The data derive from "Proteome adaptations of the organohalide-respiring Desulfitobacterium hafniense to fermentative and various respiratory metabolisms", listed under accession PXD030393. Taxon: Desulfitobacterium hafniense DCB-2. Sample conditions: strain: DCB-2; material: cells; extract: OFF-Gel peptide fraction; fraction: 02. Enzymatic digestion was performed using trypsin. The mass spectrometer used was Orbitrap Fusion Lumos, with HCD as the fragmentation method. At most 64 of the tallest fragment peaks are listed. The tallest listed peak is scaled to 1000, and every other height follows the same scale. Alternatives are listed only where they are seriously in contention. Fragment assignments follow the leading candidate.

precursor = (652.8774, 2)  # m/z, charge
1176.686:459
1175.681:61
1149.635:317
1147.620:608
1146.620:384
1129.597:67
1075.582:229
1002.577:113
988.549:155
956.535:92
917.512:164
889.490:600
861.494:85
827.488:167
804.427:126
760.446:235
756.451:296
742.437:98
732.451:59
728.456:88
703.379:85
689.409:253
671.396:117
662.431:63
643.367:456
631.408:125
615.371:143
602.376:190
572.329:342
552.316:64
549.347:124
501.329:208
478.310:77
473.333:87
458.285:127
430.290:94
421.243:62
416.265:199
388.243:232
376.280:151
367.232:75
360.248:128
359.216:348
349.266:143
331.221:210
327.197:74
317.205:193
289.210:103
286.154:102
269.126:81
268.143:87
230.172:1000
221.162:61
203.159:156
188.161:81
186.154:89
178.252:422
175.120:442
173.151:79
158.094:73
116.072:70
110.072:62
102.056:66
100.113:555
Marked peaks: 175.120: y1 +R, 416.265: y3 +LQ, 703.379: y6 +SAE, 804.427: y7 +T, 917.512: y8 +L, 988.549: y9 +A, 317.205: b1 +[TMT6plex]-S, 388.243: b2 +A, 501.329: b3 +L, 602.376: b4 +T, 689.409: b5 +S, 760.446: b6 +A, 889.490: b7 +E, 1002.577: b8 +L, 158.094: y1-NH3, 286.154: y2-NH3, 671.396: b5-H2O, 742.437: b6-H2O, 289.210: a1, 360.248: a2, 473.333: a3, 732.451: a6, 861.494: a7, 102.056: immonium E, 230.172: intact tag
Leading candidate: [TMT6plex]-SALTSAELQR (99%)
Molecular formula: C52[13C]4H98N15[15N]O19
Intensity explained: 42%
Protein match: Alanine--tRNA ligase (alaS, Q24UT2)
Position in protein: 601-610
Cleavage: one end was not made by the enzyme